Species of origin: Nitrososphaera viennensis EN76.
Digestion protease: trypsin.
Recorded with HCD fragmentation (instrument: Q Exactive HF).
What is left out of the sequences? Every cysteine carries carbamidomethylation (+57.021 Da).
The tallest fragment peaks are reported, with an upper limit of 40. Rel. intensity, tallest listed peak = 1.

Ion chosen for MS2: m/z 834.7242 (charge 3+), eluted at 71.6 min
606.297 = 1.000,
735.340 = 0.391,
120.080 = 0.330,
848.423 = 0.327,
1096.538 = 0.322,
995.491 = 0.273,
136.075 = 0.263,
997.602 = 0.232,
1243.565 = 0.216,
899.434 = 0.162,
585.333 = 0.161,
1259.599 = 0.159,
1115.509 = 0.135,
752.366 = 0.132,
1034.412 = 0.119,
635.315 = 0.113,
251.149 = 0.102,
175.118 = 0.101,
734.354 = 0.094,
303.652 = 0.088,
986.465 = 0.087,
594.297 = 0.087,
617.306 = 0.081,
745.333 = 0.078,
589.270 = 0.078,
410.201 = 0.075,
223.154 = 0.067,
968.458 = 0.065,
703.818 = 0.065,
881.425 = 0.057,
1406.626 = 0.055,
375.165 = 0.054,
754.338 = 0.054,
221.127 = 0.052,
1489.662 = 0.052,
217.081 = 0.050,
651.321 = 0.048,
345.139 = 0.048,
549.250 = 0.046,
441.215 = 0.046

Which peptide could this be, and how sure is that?
HLASGQGTFSEQYTFLEPGNYR (0.99)

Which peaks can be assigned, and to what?
175.118 y1; 606.297 y5; 303.652 y5++; 735.340 y6; 848.423 y7; 995.491 y8; 1096.538 y9; 1259.599 y10; 251.149 b2; 594.297 b6; 651.321 b7; 752.366 b8; 899.434 b9; 986.465 b10; 1115.509 b11; 1243.565 b12; 1406.626 b13; 703.818 b13++; 754.338 b14++; 589.270 y5-NH3; 734.354 b8-H2O; 881.425 b9-H2O; 441.215 b9-H2O++; 968.458 b10-H2O; 549.250 b11-H2O++; 1489.662 b14-H2O; 745.333 b14-H2O++; 223.154 a2; 217.081 int SE; 345.139 int SEQ; 120.080 imm(F); 136.075 imm(Y)

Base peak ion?
m/z: 606.297 | Ion: y5 | Description: the last 5 residues (PGNYR), charge 1+

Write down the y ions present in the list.
y1, y5, y6, y7, y8, y9 and y10.

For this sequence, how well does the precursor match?
Against the calculated m/z of 834.7277, the error is -4.1 ppm.

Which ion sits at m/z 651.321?
m/z 651.321 = b7; the first 7 residues (HLASGQG), charge 1+.